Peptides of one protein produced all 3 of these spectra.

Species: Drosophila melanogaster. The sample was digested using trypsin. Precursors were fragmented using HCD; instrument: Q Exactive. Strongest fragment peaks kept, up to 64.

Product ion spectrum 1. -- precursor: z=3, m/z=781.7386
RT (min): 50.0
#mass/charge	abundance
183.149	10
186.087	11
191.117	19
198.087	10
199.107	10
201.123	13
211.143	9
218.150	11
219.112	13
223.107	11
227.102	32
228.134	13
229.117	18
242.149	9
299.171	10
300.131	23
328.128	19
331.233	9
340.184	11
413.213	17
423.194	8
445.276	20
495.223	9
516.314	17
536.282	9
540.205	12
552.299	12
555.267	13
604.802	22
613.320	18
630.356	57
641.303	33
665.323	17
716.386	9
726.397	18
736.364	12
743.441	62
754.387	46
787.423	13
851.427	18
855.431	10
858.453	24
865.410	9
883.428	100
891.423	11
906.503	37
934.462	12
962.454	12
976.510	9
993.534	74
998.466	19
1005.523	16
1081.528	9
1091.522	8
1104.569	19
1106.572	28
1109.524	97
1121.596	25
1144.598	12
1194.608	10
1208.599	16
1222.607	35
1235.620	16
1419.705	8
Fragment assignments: y_2 = 218.150; y_3 = 331.233; y_4 = 445.276; y_5 = 516.314; y_6 = 630.356; y_7 = 743.441; y_8 = 906.503; y_9 = 993.534; y_10 = 1121.596; b_2 = 219.112; b_6 = 641.303; b_7 = 754.387; b_8 = 883.428; b_10 = 1109.524; b_10^2 = 555.267; b_11 = 1222.607; y_2-17 = 201.123; y_9-17 = 976.510; y_10-17 = 1104.569; y_10-18^2 = 552.299; b_10-18 = 1091.522; b_18-17^2 = 998.466; a_2 = 191.117; a_7 = 726.397; a_8 = 855.431; a_10 = 1081.528; a_11 = 1194.608; internal-NA = 186.087; internal-EP-28 = 199.107; internal-EP = 227.102; internal-IN = 228.134; internal-ID = 229.117; internal-IQ = 242.149; internal-INA = 299.171; internal-NAN = 300.131; internal-IEP = 340.184; internal-INAN = 413.213; internal-DHIE = 495.223
Suggested sequence: FAGIDHIEPEIQSYINANLAK (confidence 0.99)

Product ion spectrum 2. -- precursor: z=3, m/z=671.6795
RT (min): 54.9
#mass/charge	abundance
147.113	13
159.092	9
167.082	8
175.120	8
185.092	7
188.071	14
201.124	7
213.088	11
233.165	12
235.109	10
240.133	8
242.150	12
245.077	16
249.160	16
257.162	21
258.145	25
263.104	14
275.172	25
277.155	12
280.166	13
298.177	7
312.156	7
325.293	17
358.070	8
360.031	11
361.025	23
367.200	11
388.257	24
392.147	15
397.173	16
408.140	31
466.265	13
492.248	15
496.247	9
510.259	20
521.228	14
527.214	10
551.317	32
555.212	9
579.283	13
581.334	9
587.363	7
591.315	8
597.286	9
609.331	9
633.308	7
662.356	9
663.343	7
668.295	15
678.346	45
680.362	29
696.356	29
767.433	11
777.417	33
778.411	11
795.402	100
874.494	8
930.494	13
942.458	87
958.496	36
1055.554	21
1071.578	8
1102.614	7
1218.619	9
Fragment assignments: y_1 = 147.113; y_2 = 275.172; y_3 = 388.257; y_4 = 551.317; y_5 = 680.362; y_6 = 795.402; y_7 = 942.458; y_8 = 1055.554; b_3 = 312.156; b_5 = 496.247; b_6 = 609.331; b_7 = 696.356; b_9 = 958.496; b_10 = 1071.578; b_11 = 1218.619; y_2-18 = 257.162; y_2-17 = 258.145; y_5-18 = 662.356; y_5-17 = 663.343; b_6-18 = 591.315; b_7-18 = 678.346; b_8-18 = 777.417; a_6 = 581.334; a_9 = 930.494; internal-PS-18 = 167.082; internal-PS = 185.092; internal-SL = 201.124; internal-PD = 213.088; internal-FD-28 = 235.109; internal-LQ = 242.150; internal-DE = 245.077; internal-YL-28 = 249.160; internal-FD = 263.104; internal-YL = 277.155; internal-PSL-18 = 280.166; internal-PSL = 298.177; internal-FDE = 392.147; internal-PDPS = 397.173; internal-DEY = 408.140; internal-PDPSL = 510.259; internal-DEYL = 521.228; internal-FDEY = 555.212; internal-PDPSLS = 597.286
Suggested sequence: VPDPSLSVYLFDEYLQK (confidence 0.99)

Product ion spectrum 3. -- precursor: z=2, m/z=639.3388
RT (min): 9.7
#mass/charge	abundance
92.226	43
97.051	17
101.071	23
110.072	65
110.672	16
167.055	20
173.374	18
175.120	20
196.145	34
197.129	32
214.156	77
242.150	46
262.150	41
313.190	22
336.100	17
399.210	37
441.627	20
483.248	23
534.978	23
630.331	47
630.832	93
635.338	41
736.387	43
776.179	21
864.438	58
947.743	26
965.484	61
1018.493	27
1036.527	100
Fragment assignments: y_1 = 175.120; y_2 = 262.150; y_3 = 399.210; y_5 = 635.338; y_6 = 736.387; y_8 = 864.438; y_9 = 965.484; y_9^2 = 483.248; y_10 = 1036.527; b_2 = 242.150; b_3 = 313.190; a_1 = 101.071; a_2 = 214.156; p-18^2 = 630.331; p-17^2 = 630.832; imm(H) = 110.072
Suggested sequence: QLATGATHVHSR (confidence 0.99)

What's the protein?
Ferritin light chain (Fer2LCH, Q9VA83).

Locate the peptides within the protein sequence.
FAGIDHIEPEIQSYINANLAK (48-68), QLATGATHVHSR (154-165), VPDPSLSVYLFDEYLQK (210-226).

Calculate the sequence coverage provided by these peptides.
The peptides cover 50 of the 227 residues, i.e. 22%.